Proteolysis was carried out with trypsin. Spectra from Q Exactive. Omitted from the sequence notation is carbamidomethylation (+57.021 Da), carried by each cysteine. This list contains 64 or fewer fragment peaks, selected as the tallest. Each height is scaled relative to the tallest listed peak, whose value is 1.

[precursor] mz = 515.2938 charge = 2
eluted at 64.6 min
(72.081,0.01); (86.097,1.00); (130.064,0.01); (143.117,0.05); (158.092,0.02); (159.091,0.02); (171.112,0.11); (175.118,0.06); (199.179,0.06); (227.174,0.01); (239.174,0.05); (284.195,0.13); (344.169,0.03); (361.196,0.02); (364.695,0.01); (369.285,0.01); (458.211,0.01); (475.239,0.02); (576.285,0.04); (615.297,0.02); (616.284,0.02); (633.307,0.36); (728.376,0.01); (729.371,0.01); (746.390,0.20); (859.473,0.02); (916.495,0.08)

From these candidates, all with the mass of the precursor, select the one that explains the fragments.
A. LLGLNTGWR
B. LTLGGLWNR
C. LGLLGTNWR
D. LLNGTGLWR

(C)
How many b and y ions match? 7 for A, 3 for B, 10 for C and 4 for D.

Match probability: 99%
Annotated peaks: y1 at 175.118, y2 at 361.196, y3 at 475.239, y4 at 576.285, y5 at 633.307, y6 at 746.390, y7 at 859.473, y8 at 916.495, b2 at 171.112, b3 at 284.195, y1-NH3 at 158.092, y2-NH3 at 344.169, y3-NH3 at 458.211, y5-H2O at 615.297, y5-NH3 at 616.284, y6-H2O at 728.376, y6-NH3 at 729.371, y6-H2O^2+ at 364.695, a2 at 143.117, internal-LL-CO at 199.179, internal-LL at 227.174, Imm-L/I at 86.097, Imm-W at 159.091